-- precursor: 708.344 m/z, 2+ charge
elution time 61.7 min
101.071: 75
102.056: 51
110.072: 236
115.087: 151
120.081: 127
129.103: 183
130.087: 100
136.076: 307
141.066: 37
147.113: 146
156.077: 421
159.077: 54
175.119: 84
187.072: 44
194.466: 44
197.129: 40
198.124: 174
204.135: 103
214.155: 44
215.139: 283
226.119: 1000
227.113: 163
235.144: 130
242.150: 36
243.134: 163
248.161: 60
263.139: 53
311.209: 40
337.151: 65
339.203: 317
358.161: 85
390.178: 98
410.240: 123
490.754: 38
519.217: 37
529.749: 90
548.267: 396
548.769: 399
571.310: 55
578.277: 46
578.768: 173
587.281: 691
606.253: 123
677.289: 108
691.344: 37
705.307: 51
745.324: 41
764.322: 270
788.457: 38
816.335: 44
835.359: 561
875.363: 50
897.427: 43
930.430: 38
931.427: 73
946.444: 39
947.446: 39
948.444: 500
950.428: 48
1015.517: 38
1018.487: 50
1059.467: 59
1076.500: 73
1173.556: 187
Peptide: LEPQIASASEYAH
Certainty: 99%
Mods: none
Formula: C62H94N16O22
Calculated monoisotopic mass: 1414.6729 Da
Intensity explained: 69%
Protein match: Perilipin-3 (PLIN3, O60664)
Observed mass: 1414.673 Da
Residues whose order the peaks leave open: L1-E2
Explained peaks:
PQ internal	226.119
y11^2+	587.281
y8	835.359
y9	948.444
y1	156.077
PQI internal	339.203
imm(Y)	136.076
a2	215.139
y7	764.322
imm(H)	110.072
y11	1173.556
PQ-CO internal	198.124
y11-NH3^2+	578.768
b2	243.134
y2	227.113
y5	606.253
PQIA internal	410.240
y6	677.289
y3	390.178
y10-H2O^2+	529.749
imm(Q)	101.071
y10	1076.500
y10-NH3	1059.467
AS internal	159.077
imm(E)	102.056
y11-H2O^2+	578.277
QI-CO internal	214.155
y9-H2O	930.430
AS-H2O internal	141.066
y4	519.217
QI internal	242.150

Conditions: This sample is of Homo sapiens origin. Recorded for this sample: material: saliva; clinical group: healthy; fraction: 2. Fragmentation was carried out by HCD.